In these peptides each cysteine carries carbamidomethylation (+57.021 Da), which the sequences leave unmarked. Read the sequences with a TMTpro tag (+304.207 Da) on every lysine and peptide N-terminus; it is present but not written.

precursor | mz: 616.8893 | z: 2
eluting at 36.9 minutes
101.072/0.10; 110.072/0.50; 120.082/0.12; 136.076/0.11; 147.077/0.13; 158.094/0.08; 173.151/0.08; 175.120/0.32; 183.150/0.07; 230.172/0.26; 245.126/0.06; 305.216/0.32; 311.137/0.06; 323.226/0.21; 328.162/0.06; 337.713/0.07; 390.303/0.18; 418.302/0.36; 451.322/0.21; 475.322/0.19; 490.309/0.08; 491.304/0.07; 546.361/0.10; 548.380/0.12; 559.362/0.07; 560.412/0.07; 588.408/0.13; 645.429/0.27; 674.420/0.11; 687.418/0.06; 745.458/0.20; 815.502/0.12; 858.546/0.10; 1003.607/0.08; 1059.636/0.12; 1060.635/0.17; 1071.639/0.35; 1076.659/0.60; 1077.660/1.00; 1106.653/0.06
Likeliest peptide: LQQALLSR
Estimated confidence: 0.99
Mods: only the fixed ones
Monoisotopic mass: 1231.7573 Da
Share of listed intensity explained: 29%
Bonds covered: 6 of 7
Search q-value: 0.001
Source protein: BRISC complex subunit Abraxas 2 (Abraxas2, Q3TCJ1)
Taxon: Mus musculus
Observed mass: 1231.764 Da
Stretches of unproven order: L6-S7
Fragment matches:
- Imm-Q, 101.072
- y(1)-NH3+, 158.094
- y(1)+, 175.120
- y(2)-NH3+, 245.126
- cleaved tag, 305.216
- int(QQA), 328.162
- a(1)+, 390.303
- b(1)+, 418.302
- b(2)+, 546.361
- y(5)+, 559.362
- b(3)+, 674.420
- y(6)+, 687.418
- b(4)+, 745.458
- b(5)+, 858.546

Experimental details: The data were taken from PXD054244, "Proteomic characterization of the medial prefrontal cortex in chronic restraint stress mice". The sample comes from Mus musculus. Conditions of this sample: material: medial prefrontal cortex. Enzymatic digestion was performed using trypsin. Acquisition instrument: Orbitrap Fusion Lumos.